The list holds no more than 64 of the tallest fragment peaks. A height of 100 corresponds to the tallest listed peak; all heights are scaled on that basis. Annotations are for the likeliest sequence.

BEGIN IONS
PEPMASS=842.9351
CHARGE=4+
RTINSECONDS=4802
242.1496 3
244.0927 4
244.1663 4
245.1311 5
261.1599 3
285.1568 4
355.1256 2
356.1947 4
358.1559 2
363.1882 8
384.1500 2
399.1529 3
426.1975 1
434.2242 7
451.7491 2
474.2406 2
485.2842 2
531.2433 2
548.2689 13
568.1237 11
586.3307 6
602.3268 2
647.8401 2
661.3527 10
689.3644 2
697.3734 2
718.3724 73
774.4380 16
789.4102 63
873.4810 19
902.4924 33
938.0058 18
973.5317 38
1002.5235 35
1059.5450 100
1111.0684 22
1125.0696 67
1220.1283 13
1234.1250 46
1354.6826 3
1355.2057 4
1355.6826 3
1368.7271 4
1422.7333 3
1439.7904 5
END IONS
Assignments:
363.1882 y3 +SEK
434.2242 y4 +A
548.2689 y5 +N
661.3527 y6 +I
718.3724 y7 +G
789.4102 y8 +A
902.4924 y9 +I
451.7491 y9++
973.5317 y10 +A
873.4810 b15++
938.0058 b16++ +E
1002.5235 b17++ +E
1059.5450 b18++ +N
1125.0696 b19++ +M
1234.1250 b21++ +FA
1354.6826 b24++ +IAG
531.2433 y5-NH3
242.1496 int IQ
244.0927 int EN
285.1568 int GIN
356.1947 int AGIN
485.2842 int RIQS
Possible identities:
#1 LLASLYRDRIQSSLEEENMFAIAGINASEK | 90%
Elemental formula: C146H238N40O49S
Error: +0.9 ppm
Share of listed intensity explained: 82%
Bond coverage: 13 of 29
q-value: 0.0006
Species: Mus musculus

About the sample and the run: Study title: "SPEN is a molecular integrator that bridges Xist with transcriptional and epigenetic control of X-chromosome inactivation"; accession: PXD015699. Sample species: Mus musculus. The sample: material: nuclear extract; extract: GFP-trap immunoprecipitate. Protease used: trypsin. The mass spectrometer used was Q Exactive HF-X, with HCD as the fragmentation method.